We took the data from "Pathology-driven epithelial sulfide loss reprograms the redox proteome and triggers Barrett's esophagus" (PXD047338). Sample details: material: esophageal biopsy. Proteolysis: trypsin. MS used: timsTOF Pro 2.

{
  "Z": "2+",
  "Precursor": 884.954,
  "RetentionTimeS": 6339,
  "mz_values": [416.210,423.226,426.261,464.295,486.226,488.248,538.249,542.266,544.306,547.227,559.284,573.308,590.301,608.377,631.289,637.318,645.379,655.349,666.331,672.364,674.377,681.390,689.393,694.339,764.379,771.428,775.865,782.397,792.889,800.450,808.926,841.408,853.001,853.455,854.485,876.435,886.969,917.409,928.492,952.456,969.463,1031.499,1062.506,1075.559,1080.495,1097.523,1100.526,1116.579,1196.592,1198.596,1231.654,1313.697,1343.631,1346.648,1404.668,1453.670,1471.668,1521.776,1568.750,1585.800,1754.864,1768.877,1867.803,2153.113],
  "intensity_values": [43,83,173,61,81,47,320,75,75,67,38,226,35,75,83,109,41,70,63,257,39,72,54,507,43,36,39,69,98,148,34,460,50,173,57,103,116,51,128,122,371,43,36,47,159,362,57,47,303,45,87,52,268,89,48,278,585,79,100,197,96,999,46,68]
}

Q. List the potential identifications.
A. ALLQM[+15.9949]VQQFGVDFEK
Posterior probability: 99%

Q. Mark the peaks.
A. 423.226 [y(3)] | 538.249 [y(4)] | 573.308 [b(5)] | 608.377 [b(6)-CH4SO] | 637.318 [y(5)] | 655.349 [b(6)-NH3] | 694.339 [y(6)] | 792.889 [y(13)^2] | 841.408 [y(7)] | 876.435 [precursor-NH3^2] | 928.492 [b(8)] | 969.463 [y(8)] | 1075.559 [b(9)] | 1080.495 [y(9)-NH3] | 1097.523 [y(9)] | 1196.592 [y(10)] | 1231.654 [b(11)] | 1343.631 [y(11)] | 1453.670 [y(12)-H2O]

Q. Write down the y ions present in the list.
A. y3, y4, y5, y6, y7, y8, y9, y10, y11 and y13.

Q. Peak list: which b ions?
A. b5, b8, b9 and b11.